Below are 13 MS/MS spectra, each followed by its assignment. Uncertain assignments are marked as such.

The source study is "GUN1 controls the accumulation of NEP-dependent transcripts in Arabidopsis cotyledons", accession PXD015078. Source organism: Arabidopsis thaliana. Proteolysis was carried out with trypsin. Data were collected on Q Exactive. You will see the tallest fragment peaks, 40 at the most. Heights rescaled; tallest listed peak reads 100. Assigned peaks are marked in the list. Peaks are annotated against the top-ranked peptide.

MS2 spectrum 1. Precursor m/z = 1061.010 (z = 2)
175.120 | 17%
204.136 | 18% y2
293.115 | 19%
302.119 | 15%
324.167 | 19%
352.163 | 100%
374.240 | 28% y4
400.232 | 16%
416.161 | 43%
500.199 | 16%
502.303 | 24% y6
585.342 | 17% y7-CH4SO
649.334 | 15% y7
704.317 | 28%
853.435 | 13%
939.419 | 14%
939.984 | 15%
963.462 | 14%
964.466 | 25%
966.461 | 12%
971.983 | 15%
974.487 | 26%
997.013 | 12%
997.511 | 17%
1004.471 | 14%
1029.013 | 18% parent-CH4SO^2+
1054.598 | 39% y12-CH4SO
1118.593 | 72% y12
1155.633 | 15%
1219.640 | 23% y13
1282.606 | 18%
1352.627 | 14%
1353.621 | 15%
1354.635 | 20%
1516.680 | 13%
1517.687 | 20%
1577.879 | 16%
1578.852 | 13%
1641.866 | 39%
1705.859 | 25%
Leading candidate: GGPGMPEM[+31.9898]LTPTSAIM[+15.9949]GAGLGK
Reliability: less likely, 30%
Competing matches: GGPGM[+31.9898]PEMLTPTSAIM[+15.9949]GAGLGK (less likely, 10%)
Positional isomers that this scan does not fully resolve.

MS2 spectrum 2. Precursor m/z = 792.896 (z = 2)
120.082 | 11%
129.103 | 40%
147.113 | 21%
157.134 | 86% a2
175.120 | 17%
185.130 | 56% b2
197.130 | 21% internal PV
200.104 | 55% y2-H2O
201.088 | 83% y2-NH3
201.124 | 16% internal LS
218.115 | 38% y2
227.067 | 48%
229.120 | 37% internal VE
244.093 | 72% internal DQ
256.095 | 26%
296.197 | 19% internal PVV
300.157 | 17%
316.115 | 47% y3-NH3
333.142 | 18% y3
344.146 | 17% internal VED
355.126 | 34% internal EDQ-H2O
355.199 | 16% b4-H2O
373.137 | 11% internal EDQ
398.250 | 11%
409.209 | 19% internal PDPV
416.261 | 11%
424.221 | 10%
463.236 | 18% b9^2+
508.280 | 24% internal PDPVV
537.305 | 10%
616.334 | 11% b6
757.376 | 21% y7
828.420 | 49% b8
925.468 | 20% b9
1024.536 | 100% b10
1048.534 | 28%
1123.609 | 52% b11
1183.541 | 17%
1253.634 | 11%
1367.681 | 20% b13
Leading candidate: ALSTS[+27.9949]KPDPVVEDQA
Reliability: about even, 45%
Competing matches: ALS[+27.9949]TSKPDPVVEDQA (about even, 40%)
Positional isomers that this scan does not fully resolve.

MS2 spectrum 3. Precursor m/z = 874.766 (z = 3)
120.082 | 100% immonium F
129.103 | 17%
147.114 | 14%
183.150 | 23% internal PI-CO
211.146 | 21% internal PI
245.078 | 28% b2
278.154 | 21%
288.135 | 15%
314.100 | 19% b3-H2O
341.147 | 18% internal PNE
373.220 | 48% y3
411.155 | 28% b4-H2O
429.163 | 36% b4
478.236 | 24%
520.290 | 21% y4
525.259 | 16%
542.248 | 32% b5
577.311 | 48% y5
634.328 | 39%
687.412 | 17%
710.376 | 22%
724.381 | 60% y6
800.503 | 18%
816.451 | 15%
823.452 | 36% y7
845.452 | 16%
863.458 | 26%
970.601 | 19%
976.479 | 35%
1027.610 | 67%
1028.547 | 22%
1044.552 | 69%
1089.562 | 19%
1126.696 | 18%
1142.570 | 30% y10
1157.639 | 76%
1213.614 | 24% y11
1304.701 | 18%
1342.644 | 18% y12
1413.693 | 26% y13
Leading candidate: [+27.9949]-SESPIITPNELAEADGFVFGFPTR
Reliability: more likely than not, 75%
Competing matches: S[+27.9949]ESPIITPNELAEADGFVFGFPTR (less likely, 15%)
Positional isomers that this scan does not fully resolve.

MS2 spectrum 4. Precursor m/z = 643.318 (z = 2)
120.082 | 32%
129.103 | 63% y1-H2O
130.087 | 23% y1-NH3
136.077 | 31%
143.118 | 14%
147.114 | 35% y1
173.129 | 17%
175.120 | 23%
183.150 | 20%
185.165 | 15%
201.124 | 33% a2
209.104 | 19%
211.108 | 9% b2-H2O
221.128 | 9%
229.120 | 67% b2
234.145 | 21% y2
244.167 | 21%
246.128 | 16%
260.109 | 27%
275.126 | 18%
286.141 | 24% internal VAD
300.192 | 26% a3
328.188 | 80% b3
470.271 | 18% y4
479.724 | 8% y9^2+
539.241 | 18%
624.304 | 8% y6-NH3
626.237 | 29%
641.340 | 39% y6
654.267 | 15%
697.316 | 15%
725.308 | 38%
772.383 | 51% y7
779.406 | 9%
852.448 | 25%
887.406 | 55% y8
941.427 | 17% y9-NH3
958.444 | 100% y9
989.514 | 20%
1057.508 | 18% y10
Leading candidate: [+27.9949]-SLVADMGNHVSK
Reliability: about even, 50%
Competing matches: S[+27.9949]LVADMGNHVSK (about even, 40%)
Positional isomers that this scan does not fully resolve.

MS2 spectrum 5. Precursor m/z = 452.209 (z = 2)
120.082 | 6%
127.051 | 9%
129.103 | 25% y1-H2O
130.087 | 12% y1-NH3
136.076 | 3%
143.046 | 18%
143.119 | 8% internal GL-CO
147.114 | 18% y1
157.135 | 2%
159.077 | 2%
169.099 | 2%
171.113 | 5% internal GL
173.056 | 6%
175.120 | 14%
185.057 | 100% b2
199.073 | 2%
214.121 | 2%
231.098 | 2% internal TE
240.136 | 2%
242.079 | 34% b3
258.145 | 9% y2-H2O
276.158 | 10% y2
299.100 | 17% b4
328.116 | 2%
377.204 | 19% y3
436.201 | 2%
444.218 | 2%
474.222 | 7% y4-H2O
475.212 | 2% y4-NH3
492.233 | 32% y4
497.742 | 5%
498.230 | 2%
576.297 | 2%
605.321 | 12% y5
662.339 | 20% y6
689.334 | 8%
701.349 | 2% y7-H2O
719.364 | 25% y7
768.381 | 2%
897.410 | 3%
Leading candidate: SN[-17.0265]GGLDTEK
Reliability: more likely than not, 75%

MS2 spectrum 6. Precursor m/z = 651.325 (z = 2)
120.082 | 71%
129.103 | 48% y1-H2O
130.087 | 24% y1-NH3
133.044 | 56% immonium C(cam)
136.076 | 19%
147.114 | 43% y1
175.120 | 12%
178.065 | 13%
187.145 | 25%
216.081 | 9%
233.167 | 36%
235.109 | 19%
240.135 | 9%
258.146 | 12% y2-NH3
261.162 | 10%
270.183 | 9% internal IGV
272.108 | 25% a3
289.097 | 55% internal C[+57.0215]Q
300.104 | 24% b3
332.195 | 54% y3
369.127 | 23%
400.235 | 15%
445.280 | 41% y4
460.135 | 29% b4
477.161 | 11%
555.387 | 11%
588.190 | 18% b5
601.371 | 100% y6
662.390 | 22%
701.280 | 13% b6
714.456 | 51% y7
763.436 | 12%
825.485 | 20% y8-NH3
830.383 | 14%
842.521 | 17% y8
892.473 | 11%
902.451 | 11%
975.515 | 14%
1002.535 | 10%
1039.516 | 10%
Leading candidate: C[+39.9949]GVC[+57.0215]QIGVIGQK
Reliability: more likely than not, 70%

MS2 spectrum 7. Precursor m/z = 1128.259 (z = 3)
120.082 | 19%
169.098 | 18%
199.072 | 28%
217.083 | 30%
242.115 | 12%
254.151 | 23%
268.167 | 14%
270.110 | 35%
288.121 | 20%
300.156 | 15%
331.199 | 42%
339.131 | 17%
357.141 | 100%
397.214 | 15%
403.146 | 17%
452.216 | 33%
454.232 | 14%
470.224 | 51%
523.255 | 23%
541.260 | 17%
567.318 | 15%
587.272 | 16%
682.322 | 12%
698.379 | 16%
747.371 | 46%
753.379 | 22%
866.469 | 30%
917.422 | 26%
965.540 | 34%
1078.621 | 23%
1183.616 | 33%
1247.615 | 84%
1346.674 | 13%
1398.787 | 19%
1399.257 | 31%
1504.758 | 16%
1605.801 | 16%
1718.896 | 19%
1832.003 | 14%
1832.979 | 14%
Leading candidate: none found

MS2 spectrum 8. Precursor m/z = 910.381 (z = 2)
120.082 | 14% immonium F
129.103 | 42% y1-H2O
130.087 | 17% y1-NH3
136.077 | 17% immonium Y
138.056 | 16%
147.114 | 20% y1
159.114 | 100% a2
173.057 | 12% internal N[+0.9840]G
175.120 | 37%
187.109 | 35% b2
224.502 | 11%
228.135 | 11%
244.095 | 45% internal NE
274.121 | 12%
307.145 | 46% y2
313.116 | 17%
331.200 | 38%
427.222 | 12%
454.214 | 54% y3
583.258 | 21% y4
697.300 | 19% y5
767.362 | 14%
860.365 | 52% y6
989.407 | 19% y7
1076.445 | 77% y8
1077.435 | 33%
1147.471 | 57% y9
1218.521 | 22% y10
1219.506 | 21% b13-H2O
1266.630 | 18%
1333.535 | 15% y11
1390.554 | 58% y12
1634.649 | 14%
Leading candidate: SVN[+0.9840]GAGDAASEYNEFC[+57.0215]K
Reliability: highly likely, 90%
Order taken from the database: S1-V2, N3-A5

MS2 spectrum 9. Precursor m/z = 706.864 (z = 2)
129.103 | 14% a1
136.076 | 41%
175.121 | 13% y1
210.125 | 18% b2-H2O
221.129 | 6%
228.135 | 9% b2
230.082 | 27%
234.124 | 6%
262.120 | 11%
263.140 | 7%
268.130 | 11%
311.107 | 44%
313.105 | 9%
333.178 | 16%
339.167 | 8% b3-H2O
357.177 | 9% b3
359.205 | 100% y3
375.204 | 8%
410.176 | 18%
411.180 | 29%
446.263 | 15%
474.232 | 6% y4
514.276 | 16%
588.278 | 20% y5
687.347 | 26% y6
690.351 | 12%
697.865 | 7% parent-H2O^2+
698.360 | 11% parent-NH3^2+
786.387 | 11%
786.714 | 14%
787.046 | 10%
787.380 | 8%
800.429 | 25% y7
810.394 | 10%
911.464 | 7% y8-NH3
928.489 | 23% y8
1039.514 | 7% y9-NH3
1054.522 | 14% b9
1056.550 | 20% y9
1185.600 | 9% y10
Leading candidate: [+27.9949]-KAEQQLVNDPSR
Reliability: more likely than not, 70%

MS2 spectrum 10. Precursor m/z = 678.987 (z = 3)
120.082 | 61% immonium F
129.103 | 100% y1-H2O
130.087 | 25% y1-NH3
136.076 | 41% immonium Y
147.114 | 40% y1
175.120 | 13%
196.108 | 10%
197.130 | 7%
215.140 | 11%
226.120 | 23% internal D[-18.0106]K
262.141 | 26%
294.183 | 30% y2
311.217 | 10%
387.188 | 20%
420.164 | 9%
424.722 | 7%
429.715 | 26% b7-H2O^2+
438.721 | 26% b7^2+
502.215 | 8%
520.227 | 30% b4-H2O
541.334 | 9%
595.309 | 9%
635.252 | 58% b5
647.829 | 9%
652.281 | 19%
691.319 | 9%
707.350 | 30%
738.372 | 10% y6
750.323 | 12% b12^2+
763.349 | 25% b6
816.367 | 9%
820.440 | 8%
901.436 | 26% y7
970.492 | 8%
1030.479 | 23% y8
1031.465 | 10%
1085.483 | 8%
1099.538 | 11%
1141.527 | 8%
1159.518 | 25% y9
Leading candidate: M[+15.9949]YVQD[-18.0106]KIEEYSDEIFK
Reliability: more likely than not, 70%

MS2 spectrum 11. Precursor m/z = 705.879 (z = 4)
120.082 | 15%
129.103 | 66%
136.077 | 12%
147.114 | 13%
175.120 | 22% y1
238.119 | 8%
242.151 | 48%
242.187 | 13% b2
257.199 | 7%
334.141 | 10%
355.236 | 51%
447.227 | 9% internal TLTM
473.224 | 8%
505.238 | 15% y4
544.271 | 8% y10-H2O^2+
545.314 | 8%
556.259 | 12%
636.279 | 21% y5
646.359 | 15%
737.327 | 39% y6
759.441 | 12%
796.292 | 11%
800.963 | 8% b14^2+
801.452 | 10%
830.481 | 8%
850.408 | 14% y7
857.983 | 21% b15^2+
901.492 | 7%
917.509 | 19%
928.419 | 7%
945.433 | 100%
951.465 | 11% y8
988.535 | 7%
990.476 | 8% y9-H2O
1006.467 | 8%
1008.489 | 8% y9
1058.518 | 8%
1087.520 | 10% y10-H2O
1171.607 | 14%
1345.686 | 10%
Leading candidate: IKKPILLIHGEEDNNPGTLTMQSDR picked at isotope +1
Reliability: highly likely, 90%
Order taken from the database: I1-K2, K3-N14, Q22-D24

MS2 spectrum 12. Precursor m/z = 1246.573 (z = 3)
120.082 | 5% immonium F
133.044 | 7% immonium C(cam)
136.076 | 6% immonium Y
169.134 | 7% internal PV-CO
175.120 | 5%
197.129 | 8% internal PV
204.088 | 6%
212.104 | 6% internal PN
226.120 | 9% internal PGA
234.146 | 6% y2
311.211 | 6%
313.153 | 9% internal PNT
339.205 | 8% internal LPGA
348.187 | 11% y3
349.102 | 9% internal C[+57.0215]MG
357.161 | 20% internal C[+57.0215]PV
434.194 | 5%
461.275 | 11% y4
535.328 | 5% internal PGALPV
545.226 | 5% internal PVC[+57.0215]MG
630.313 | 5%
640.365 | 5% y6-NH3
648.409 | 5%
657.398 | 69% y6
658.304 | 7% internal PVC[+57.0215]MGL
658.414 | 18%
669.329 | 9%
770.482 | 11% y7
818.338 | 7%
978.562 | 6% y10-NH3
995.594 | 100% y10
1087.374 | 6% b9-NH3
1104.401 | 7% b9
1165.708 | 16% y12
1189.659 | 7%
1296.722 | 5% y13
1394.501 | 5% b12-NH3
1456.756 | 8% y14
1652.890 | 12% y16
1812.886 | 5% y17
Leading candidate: AFC[+57.0215]SC[+57.0215]SNNYGSYPNTSIC[+57.0215]PVC[+57.0215]MGLPGALPVLNSK picked at isotope +2
Reliability: highly likely, 90%
Organism: Arabidopsis thaliana
Order taken from the database: A1-Y9, G10-I17, P19-V20, G23-L24, P25-A27, P29-V30, S33-K34

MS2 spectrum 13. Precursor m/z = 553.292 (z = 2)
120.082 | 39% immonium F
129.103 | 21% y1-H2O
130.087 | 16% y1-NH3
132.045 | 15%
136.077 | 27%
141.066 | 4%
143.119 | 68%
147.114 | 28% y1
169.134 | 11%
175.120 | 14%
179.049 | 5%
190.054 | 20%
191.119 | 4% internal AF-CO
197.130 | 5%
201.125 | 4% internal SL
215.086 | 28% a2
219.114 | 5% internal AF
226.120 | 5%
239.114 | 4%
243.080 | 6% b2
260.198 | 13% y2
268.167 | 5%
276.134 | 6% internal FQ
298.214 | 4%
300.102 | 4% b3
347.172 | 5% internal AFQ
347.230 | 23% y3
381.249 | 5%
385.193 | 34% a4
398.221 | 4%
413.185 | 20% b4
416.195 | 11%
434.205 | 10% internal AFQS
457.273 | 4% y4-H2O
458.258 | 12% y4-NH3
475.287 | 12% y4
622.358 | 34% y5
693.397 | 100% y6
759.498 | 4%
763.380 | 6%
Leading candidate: C[+39.9949]VGIAFQSLK
Reliability: more likely than not, 75%